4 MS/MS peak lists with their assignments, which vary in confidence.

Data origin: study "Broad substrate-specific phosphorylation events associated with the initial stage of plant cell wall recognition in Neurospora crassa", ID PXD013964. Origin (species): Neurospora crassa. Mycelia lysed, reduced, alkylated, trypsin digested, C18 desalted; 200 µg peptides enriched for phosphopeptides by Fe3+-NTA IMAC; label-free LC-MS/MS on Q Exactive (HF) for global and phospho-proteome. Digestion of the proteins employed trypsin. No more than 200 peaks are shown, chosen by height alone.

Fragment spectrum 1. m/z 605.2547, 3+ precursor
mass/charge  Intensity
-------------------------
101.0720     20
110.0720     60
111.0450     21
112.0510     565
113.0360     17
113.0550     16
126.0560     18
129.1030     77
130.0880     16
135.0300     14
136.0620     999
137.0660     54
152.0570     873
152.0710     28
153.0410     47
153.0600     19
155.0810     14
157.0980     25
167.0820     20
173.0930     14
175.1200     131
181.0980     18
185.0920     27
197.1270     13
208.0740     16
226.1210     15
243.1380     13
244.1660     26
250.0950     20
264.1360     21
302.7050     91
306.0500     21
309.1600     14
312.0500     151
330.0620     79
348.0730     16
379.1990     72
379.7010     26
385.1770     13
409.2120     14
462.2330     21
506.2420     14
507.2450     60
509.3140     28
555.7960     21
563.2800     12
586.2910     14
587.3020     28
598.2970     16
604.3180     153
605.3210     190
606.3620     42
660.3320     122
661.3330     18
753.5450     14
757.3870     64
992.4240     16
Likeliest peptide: AGRSSMDGQS(ph)PPTTADR
Est. probability: 85%
Precursor mass error: -2.2 ppm
Protein: Dock180 protein (NCU09492, V5IQD4)
Position in protein: 460-476
Observed mass: 1812.742 Da
Peaks accounted for:
  101.0720 a2
  175.1200 y1
  181.0980 y3(2+)
  379.1990 y7(2+)
  379.7010 y7(2+) iso1
  462.2330 y4
  506.2420 y10-H3PO4(2+)
  563.2800 y5
  660.3320 y6
  661.3330 y6 iso1
  757.3870 y7

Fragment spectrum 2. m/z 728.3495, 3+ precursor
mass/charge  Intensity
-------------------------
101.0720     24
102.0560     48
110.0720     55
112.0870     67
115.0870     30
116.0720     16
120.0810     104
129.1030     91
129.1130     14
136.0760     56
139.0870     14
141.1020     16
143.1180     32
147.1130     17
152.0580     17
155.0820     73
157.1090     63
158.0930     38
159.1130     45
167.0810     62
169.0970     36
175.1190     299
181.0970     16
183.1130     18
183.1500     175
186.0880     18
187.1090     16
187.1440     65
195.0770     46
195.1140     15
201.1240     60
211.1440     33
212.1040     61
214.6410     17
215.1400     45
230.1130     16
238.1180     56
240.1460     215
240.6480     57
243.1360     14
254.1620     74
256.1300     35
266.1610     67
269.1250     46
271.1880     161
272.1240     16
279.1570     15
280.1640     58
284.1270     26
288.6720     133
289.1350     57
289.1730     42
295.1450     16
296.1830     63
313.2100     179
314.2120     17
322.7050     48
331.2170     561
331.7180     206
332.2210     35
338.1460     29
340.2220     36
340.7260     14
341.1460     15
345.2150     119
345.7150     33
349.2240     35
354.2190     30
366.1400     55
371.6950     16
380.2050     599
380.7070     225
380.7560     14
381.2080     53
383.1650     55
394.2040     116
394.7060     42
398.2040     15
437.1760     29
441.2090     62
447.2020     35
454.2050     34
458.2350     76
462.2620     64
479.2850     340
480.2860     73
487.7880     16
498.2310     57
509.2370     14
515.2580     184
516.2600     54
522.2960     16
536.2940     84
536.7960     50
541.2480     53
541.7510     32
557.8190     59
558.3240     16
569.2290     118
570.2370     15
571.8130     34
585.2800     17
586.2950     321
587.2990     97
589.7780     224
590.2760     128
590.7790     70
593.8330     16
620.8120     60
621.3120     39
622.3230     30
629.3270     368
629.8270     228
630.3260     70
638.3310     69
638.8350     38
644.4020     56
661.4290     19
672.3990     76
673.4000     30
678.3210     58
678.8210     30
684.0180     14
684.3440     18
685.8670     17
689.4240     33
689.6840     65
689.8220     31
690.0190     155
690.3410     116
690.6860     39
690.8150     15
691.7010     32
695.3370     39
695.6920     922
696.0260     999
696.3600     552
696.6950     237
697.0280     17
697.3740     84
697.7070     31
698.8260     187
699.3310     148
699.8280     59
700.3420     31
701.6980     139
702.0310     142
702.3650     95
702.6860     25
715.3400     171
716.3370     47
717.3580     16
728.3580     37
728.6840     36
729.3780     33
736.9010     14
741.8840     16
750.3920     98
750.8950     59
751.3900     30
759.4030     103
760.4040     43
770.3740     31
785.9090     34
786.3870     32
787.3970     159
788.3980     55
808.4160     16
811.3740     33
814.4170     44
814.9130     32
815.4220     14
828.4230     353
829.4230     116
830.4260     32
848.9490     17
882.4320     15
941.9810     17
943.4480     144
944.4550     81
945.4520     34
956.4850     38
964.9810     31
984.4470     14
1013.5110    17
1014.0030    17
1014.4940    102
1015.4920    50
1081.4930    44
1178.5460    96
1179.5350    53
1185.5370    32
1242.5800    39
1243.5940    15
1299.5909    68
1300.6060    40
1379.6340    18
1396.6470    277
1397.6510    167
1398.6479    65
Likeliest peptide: RRPS(ph)PIPGGGNADLEAGPGER
Est. probability: 99%
Precursor mass error: -0.6 ppm
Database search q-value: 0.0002
Protein: Sodium/hydrogen exchanger (NCU00453, Q7RXZ1)
Position in protein: 577-597
Observed mass: 2182.027 Da
Peaks accounted for:
  102.0560 Imm-E
  112.0870 Imm-R-NH3
  129.1130 a1
  155.0820 internal PG
  157.1090 b2(2+)
  158.0930 y1-NH3
  175.1190 y1
  181.0970 y3(2+)
  183.1500 internal PI-CO
  186.0880 internal NA
  211.1440 internal PI
  212.1040 internal PGG
  215.1400 internal LE-CO
  240.1460 b4-H3PO4(2+)
  240.6480 b4-H3PO4(2+) iso1
  243.1360 internal LE
  254.1620 internal RP
  269.1250 internal PGGG
  284.1270 internal PGE
  288.6720 b5-H3PO4(2+)
  289.1350 b4(2+)
  289.1730 b5-H3PO4(2+) iso1
  296.1830 b2-NH3
  313.2100 b2
  314.2120 b2 iso1
  341.1460 internal GPGE
  345.2150 b6-H3PO4(2+)
  345.7150 b6-H3PO4(2+) iso1
  383.1650 internal PGGGN
  394.2040 b6(2+)
  394.7060 b6(2+) iso1
  441.2090 y4-NH3
  454.2050 internal PGGGNA
  458.2350 y4
  479.2850 b4-H3PO4
  480.2860 b4-H3PO4 iso1
  498.2310 y5-NH3
  515.2580 y5
  516.2600 y5 iso1
  536.2940 b11-H3PO4(2+)
  536.7960 b11-H3PO4(2+) iso1
  571.8130 b12-H3PO4(2+)
  585.2800 b11(2+)
  586.2950 y6
  587.2990 y6 iso1
  629.3270 b13-H3PO4(2+)
  629.8270 b13-H3PO4(2+) iso1
  630.3260 b13-H3PO4(2+) iso2
  678.3210 b13(2+)
  678.8210 b13(2+) iso1
  685.8670 b14-H3PO4(2+)
  689.4240 b6-H3PO4
  689.8220 y15-H2O(2+)
  695.6920 precursor-H3PO4(3+)
  696.0260 precursor-H3PO4(3+) iso1
  696.3600 precursor-H3PO4(3+) iso2
  696.6950 precursor-H3PO4(3+) iso3
  698.8260 y15(2+)
  699.3310 y15(2+) iso1
  699.8280 y15(2+) iso2
  715.3400 y7
  716.3370 y7 iso1
  750.3920 b15-H3PO4(2+)
  750.8950 b15-H3PO4(2+) iso1
  751.3900 b15-H3PO4(2+) iso2
  759.4030 a6
  760.4040 a6 iso1
  770.3740 b6-NH3
  785.9090 b16-H3PO4(2+)
  787.3970 b6
  788.3980 b6 iso1
  814.4170 b17-H3PO4(2+)
  814.9130 b17-H3PO4(2+) iso1
  815.4220 b17-H3PO4(2+) iso2
  828.4230 y8
  829.4230 y8 iso1
  830.4260 y8 iso2
  943.4480 y9
  944.4550 y9 iso1
  945.4520 y9 iso2
  964.9810 y20-H3PO4(2+)
  1014.4940 y10
  1015.4920 y10 iso1
  1185.5370 y12
  1242.5800 y13
  1243.5940 y13 iso1
  1299.5909 y14
  1379.6340 y15-NH3
  1396.6470 y15
  1397.6510 y15 iso1
  1398.6479 y15 iso2

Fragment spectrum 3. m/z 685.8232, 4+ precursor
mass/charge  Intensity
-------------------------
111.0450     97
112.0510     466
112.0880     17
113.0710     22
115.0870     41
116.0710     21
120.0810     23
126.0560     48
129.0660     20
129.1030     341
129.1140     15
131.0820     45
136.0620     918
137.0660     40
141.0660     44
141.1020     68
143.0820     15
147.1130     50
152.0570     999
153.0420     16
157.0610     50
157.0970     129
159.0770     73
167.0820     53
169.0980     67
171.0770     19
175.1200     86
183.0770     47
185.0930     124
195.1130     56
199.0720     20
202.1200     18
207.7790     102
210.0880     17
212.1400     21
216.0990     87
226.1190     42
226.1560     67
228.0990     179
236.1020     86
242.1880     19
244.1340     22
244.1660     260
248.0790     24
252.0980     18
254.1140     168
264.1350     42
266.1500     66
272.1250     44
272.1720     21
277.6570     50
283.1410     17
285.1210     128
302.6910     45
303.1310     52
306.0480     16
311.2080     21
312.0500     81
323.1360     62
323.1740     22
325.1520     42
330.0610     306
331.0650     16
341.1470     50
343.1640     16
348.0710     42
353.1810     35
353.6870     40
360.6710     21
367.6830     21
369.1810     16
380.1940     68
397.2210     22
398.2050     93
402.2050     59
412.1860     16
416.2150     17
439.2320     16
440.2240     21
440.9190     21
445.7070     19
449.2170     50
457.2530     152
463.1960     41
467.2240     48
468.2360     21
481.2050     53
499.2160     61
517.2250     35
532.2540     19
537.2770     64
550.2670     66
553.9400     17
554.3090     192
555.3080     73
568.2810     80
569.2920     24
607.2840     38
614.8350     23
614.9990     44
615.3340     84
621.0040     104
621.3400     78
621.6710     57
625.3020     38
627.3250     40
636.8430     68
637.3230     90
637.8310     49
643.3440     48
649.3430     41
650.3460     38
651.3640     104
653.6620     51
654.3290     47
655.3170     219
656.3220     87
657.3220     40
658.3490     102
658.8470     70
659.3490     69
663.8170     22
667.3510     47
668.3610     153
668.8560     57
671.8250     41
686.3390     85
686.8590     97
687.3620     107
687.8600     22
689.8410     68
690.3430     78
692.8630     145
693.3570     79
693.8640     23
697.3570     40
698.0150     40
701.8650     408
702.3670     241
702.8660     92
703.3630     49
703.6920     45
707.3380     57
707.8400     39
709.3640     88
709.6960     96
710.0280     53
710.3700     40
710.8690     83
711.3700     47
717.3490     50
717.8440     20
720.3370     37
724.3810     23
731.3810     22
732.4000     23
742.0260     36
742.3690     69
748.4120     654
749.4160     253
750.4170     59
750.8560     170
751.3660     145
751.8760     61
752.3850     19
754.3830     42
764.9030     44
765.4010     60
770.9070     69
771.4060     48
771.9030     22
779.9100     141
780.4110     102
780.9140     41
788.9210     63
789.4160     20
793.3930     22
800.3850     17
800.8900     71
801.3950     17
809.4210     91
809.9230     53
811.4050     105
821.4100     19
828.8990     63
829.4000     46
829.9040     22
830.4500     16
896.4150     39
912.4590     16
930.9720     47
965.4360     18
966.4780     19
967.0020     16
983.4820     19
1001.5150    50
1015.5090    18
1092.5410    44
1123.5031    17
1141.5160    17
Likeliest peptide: ASSPSSPPAGGSTGVSSARPSS(ph)PPPPGGAR
Est. probability: 65%
Close rivals: ASSPSSPPAGGSTGVSSARPS(ph)SPPPPGGAR - 20%; ASSPSSPPAGGSTGVSS(ph)ARPSSPPPPGGAR - 5%
Protein: Uncharacterized protein (NCU08379, Q7SGN7)
Position in protein: 6-35
Observed mass: 2739.264 Da
Peaks accounted for, taking the likeliest candidate:
  112.0880 Imm-R-NH3
  129.1140 Imm-R
  131.0820 a2
  141.0660 b2-H2O
  159.0770 b2
  175.1200 y1
  226.1190 internal PAG
  228.0990 b3-H2O
  254.1140 internal SSP-H2O
  266.1500 internal PPA
  272.1250 internal SSP
  277.6570 y6(2+)
  283.1410 internal PAGG
  303.1310 internal GGST
  323.1740 internal PPAG
  325.1520 b4-H2O
  343.1640 b4
  353.1810 internal SPPA
  369.1810 internal PSSP
  380.1940 internal PPAGG
  412.1860 b5-H2O
  440.2240 y5-NH3
  457.2530 y5
  467.2240 internal PPAGGS
  499.2160 b6-H2O
  517.2250 b6
  537.2770 y6-NH3
  554.3090 y6
  555.3080 y6 iso1
  614.8350 y13-H3PO4(2+)
  651.3640 y7
  658.3490 y14-H3PO4(2+)
  658.8470 y14-H3PO4(2+) iso1
  659.3490 y14-H3PO4(2+) iso2
  663.8170 y13(2+)
  701.8650 y15-H3PO4(2+)
  702.3670 y15-H3PO4(2+) iso1
  702.8660 y15-H3PO4(2+) iso2
  703.3630 y15-H3PO4(2+) iso3
  707.3380 y14(2+)
  707.8400 y14(2+) iso1
  731.3810 y8-NH3
  742.0260 y24(3+)
  748.4120 y8
  749.4160 y8 iso1
  750.4170 y8 iso2
  750.8560 y15(2+)
  779.9100 y17-H3PO4(2+)
  780.4110 y17-H3PO4(2+) iso1
  780.9140 y17-H3PO4(2+) iso2
  800.3850 y16(2+)
  828.8990 y17(2+)
  829.4000 y17(2+) iso1
  829.9040 y17(2+) iso2
  896.4150 b11
  930.9720 y21-H3PO4(2+)
  965.4360 b12-H2O
  1001.5150 y11-H3PO4
  1123.5031 b14-H2O
  1141.5160 b14

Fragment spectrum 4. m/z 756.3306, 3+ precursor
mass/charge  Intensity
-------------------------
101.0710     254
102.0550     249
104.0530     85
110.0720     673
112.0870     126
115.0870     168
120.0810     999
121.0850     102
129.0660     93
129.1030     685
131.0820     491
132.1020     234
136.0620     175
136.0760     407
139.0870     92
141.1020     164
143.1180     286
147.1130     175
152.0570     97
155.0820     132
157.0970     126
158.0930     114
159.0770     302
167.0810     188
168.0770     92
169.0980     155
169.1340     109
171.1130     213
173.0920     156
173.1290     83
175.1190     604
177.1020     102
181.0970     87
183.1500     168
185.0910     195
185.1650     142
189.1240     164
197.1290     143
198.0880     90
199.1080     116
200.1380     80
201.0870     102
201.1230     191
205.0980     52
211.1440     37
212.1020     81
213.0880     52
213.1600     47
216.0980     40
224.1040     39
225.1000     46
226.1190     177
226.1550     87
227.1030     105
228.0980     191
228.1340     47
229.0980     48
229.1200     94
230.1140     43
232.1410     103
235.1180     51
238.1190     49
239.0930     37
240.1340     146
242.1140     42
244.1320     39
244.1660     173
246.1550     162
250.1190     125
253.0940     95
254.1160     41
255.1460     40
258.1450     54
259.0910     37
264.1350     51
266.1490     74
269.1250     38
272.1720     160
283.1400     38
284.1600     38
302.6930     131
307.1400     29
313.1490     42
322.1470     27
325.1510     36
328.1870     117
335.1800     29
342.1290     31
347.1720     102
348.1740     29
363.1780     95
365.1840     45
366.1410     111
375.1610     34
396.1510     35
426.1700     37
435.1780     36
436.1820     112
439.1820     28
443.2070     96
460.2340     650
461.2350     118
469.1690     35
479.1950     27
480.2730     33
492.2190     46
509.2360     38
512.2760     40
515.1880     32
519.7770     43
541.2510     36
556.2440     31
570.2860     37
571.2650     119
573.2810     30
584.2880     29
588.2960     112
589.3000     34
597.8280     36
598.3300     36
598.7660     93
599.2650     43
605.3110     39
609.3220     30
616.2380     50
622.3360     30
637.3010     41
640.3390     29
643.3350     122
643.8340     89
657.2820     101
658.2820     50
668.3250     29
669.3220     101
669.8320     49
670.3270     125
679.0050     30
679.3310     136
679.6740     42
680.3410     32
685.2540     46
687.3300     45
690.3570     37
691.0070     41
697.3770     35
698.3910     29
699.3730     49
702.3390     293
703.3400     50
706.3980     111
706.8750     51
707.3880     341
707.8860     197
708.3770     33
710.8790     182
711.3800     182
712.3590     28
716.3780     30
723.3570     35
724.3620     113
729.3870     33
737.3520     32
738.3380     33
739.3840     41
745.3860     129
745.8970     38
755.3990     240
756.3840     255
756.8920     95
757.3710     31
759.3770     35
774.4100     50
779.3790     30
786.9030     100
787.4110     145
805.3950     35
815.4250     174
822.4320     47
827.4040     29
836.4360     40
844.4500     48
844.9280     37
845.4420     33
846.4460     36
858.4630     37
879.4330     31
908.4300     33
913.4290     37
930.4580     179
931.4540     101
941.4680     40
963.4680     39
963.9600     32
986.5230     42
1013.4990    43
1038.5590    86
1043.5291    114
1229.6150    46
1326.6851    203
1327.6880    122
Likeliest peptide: SAS(ph)FTDDHPSVLDLNQPMGR
Est. probability: 55%
Close rivals: SASFT(ph)DDHPSVLDLNQPMGR - 25%; SASFTDDHPS(ph)VLDLNQPMGR - 15%
Protein: SMP-LTD domain-containing protein (NCU01947, Q7SDY9)
Position in protein: 778-797
Observed mass: 2265.970 Da
Peaks accounted for, taking the likeliest candidate:
  101.0710 Imm-Q
  104.0530 Imm-M
  110.0720 Imm-H
  112.0870 Imm-R-NH3
  120.0810 Imm-F
  121.0850 Imm-F iso1
  131.0820 a2
  158.0930 y1-NH3
  159.0770 b2
  175.1190 y1
  228.0980 b3-H3PO4
  232.1410 y2
  266.1490 internal PSV-H2O
  284.1600 internal PSV
  328.1870 internal VLD
  363.1780 y3
  375.1610 b4-H3PO4
  443.2070 y4-NH3
  460.2340 y4
  461.2350 y4 iso1
  469.1690 internal TDDH
  512.2760 internal PSVLD
  571.2650 y5-NH3
  588.2960 y5
  589.3000 y5 iso1
  702.3390 y6
  703.3400 y6 iso1
  815.4250 y7
  913.4290 y8-NH3
  930.4580 y8
  931.4540 y8 iso1
  1043.5291 y9
  1229.6150 y11
  1326.6851 y12
  1327.6880 y12 iso1